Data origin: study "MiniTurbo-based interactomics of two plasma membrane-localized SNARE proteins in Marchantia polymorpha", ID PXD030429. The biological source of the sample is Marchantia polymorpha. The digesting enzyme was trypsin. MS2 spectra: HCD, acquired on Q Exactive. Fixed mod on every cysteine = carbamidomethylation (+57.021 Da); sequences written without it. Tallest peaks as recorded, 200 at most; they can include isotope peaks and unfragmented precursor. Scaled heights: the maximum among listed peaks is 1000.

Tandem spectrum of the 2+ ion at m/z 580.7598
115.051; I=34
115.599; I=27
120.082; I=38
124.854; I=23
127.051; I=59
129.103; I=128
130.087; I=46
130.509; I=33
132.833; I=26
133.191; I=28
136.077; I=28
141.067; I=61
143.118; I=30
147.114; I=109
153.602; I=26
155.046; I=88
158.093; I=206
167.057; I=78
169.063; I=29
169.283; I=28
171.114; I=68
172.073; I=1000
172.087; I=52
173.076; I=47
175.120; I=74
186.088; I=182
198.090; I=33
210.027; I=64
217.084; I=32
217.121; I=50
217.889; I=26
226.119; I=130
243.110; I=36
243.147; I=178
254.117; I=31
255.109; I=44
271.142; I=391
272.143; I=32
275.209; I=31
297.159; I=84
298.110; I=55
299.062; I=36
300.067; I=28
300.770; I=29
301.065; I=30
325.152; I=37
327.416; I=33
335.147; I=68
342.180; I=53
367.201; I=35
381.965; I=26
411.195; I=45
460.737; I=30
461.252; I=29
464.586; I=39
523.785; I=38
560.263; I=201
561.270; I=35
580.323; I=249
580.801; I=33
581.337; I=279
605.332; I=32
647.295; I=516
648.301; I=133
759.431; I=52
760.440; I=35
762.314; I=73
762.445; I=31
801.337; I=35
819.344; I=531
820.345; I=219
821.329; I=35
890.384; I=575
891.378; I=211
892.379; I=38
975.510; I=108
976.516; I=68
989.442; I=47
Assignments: y1 +R (175.120), y2 +C (335.147), y4 +PQ (560.263), y5 +S (647.295), y6 +D (762.314), y7 +G (819.344), y8 +A (890.384), y9 +V (989.442), b2 +GN (172.073), b3 +V (271.142), b4 +A (342.180), y1-NH3 (158.093), y7-H2O (801.337), b2-NH3 (155.046), b3-NH3 (254.117), b4-NH3 (325.152), a3 (243.147), int VA-CO (143.118), int VA (171.114), int PQ (226.119), b2 13C (173.076), b3 13C (272.143), y4 13C (561.270), y5 13C (648.301), y7 13C (820.345)
Peptide call: GNVAGDSPQCR (prob. 0.99)
Mods: only the fixed ones | Intensity explained: 61% | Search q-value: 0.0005 | From protein: Importin subunit alpha (AXG93_154s1720, A0A176VIB3) | Protein positions: 183-193 | Neutral mass: 1159.505 Da | Cleavage: one end was not made by the enzyme